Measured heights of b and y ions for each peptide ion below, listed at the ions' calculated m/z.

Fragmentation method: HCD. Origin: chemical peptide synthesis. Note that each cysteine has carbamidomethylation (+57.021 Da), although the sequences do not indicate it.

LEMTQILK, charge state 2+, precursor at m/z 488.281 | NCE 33
147.11 260 y(1)
243.13 529 b(2)
260.20 210 y(2)
373.28 150 y(3)
374.17 10 b(3)
501.34 90 y(4)
602.39 330 y(5)
603.28 80 b(5)
733.43 999 y(6)
862.47 509 y(7)

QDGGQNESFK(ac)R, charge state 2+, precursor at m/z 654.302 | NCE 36
175.12 629 y(1)
244.09 240 b(2)
345.22 270 y(2)
358.14 230 b(4)
492.29 450 y(3)
579.32 999 y(4)
708.37 509 y(5)
822.41 999 y(6)
1007.49 240 y(8)
1064.51 699 y(9)
1179.54 250 y(10)

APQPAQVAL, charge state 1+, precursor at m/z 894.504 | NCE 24
169.10 10 b(2)
297.16 130 b(3)
394.21 50 b(4)
430.27 20 y(4)
465.25 140 b(5)
593.30 340 b(6)
598.36 999 y(6)
692.37 989 b(7)
726.41 180 y(7)
763.41 480 b(8)
823.47 60 y(8)

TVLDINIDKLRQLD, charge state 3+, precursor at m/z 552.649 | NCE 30
201.12 240 b(2)
500.79 20 y(8)²⁺
531.29 40 y(4)
557.81 60 y(9)²⁺
614.36 160 y(10)²⁺
644.37 50 y(5)
671.87 240 y(11)²⁺
728.41 999 y(12)²⁺
772.47 50 y(6)
777.95 60 y(13)²⁺
887.49 90 y(7)
1000.58 30 y(8)
1114.62 30 y(9)

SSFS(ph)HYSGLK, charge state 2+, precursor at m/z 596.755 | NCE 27
147.11 999 y(1)
175.07 290 b(2)
260.20 230 y(2)
317.22 250 y(3)
352.69 150 y(6)²⁺
404.25 519 y(4)
509.72 380 y(8)²⁺
553.24 490 y(9)²⁺
567.31 589 y(5)
704.37 350 y(6)
871.37 310 y(7)
1046.40 390 b(9)

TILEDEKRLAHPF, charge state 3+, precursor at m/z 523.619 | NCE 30
166.09 50 y(1)
215.14 180 b(2)
263.14 410 y(2)
328.22 10 b(3)
400.20 20 y(3)
434.76 20 y(7)²⁺
499.28 30 y(8)²⁺
556.80 60 y(9)²⁺
621.32 170 y(10)²⁺
653.86 80 b(11)²⁺
677.86 999 y(11)²⁺
734.40 40 y(12)²⁺

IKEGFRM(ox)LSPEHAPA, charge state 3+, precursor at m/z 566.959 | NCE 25
187.11 999 y(2)
242.19 111 b(2)
258.14 111 y(3)
371.23 37 b(3)
539.79 74 b(9)²⁺
621.30 37 y(6)
652.84 37 b(11)²⁺
664.82 148 y(12)²⁺
721.37 259 b(12)²⁺
729.35 666 y(13)²⁺
756.89 999 b(13)²⁺
793.39 111 y(14)²⁺